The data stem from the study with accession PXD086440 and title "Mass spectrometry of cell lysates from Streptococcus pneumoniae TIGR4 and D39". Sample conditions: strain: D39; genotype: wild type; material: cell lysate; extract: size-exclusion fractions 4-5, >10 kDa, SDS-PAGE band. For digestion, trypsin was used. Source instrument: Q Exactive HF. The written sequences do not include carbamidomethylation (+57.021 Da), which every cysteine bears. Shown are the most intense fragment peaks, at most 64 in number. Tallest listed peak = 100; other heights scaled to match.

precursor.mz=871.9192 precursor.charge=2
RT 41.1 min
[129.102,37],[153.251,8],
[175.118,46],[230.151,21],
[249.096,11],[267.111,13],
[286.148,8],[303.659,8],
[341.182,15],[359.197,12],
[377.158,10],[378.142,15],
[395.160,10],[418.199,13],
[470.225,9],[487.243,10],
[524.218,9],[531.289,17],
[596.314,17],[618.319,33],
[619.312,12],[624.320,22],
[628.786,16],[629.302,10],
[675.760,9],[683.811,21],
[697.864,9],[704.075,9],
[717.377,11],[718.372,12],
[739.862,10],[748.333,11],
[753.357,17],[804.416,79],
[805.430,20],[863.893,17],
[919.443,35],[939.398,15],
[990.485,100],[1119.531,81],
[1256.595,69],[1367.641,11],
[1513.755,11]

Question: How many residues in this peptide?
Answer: 15 residues.

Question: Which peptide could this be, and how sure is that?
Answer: {"TKEQHEADSVSLQDR": 0.99}

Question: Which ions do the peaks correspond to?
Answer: 175.118 is y1, 418.199 is y3, 531.289 is y4, 618.319 is y5, 717.377 is y6, 804.416 is y7, 919.443 is y8, 990.485 is y9, 1119.531 is y10, 1256.595 is y11, 628.786 is y11^2+, 230.151 is b2, 359.197 is b3, 487.243 is b4, 624.320 is b5, 753.357 is b6, 1367.641 is y12-NH3, 683.811 is y12-H2O^2+, 748.333 is y13-H2O^2+, 341.182 is b3-H2O, 470.225 is b4-NH3, 596.314 is a5, 249.096 is int(HE-H2O), 267.111 is int(HE)

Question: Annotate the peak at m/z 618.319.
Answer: The identity of the m/z 618.319 peak is y5: the last 5 residues (SLQDR), charge 1+.

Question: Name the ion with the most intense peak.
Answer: At m/z 990.485: y9, corresponding to the last 9 residues (ADSVSLQDR), charge 1+.